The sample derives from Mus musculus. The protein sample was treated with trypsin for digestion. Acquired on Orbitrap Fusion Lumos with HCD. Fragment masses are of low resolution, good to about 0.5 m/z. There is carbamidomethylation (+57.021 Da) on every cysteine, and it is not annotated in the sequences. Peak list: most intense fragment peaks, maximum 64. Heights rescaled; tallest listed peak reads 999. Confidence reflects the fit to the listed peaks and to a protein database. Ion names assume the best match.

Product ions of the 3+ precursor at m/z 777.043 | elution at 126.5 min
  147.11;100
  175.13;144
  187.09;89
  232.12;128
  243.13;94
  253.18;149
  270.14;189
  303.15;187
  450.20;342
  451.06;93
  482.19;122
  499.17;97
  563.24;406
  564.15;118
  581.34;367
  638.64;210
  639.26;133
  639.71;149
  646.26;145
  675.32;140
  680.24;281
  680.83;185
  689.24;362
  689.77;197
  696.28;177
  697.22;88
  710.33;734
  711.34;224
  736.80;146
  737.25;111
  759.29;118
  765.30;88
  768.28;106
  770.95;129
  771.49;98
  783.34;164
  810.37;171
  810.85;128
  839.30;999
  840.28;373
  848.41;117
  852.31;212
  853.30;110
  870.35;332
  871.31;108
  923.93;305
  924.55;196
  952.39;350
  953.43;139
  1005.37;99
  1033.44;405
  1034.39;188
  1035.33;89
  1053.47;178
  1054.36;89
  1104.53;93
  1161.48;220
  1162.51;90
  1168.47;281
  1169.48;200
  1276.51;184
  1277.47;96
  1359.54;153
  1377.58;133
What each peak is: 175.13 (y1) | 232.12 (y2) | 303.15 (y3) | 450.20 (y4) | 563.24 (y5) | 710.33 (y6) | 839.30 (y7) | 952.39 (y8) | 1053.47 (y9) | 1168.47 (y10) | 924.55 (y16²⁺) | 270.14 (b2) | 482.19 (b4) | 696.28 (b6) | 783.34 (b7) | 870.35 (b8) | 1033.44 (b9) | 1161.48 (b10) | 1276.51 (b11) | 638.64 (b11²⁺) | 1377.58 (b12) | 689.24 (b12²⁺) | 810.37 (b14²⁺) | 253.18 (b2-NH3) | 852.31 (b8-H2O) | 1359.54 (b12-H2O) | 680.24 (b12-H2O²⁺) | 736.80 (b13-H2O²⁺) | 581.34 (b10²⁺ or b5) | 770.95 (precursor-H2O³⁺) | 451.06 (y4 M+1) | 564.15 (y5 M+1) | 697.22 (b6 M+1) | 711.34 (y6 M+1) | 840.28 (y7 M+1) | 871.31 (b8 M+1) | 953.43 (y8 M+1) | 1034.39 (b9 M+1) | 1054.36 (y9 M+1) | 1162.51 (b10 M+1) | 1169.48 (y10 M+1) | 1277.47 (b11 M+1)
Match: LRPDVN[Deamidated]SSYQDTLEFLM[Oxidation]AGR (secure, 98%)
Mods: deamidation on N6 and oxidation on M17
Theoretical neutral mass: 2328.1056 Da
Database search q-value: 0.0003
Protein: FERM, ARHGEF and pleckstrin domain-containing protein 1 (Farp1, F8VPU2)
Order not shown by the fragments: L1-R2, P3-D4, V5-N6